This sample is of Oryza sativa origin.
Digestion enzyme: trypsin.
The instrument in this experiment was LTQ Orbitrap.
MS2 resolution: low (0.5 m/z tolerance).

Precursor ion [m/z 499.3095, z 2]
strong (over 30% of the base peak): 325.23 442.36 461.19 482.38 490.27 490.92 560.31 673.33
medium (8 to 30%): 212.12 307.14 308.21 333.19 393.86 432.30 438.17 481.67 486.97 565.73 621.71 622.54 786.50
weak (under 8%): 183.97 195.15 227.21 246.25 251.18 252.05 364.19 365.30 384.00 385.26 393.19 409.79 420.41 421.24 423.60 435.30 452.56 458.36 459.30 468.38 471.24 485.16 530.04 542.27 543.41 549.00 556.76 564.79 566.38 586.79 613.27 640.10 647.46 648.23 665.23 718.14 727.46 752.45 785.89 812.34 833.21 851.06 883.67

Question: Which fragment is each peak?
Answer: 246.25 (y2) | 333.19 (y3) | 432.30 (y4) | 560.31 (y5) | 673.33 (y6) | 786.50 (y7) | 393.86 (y7(2+)) | 442.36 (y8(2+)) | 212.12 (b2) | 325.23 (b3) | 438.17 (b4) | 566.38 (b5) | 752.45 (b7) | 542.27 (y5-H2O) | 195.15 (b2-NH3) | 307.14 (b3-H2O) | 308.21 (b3-NH3) | 421.24 (b4-NH3) | 647.46 (b6-H2O) | 490.27 (p-H2O(2+))

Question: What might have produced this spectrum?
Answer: NPLIQVSVK (99%)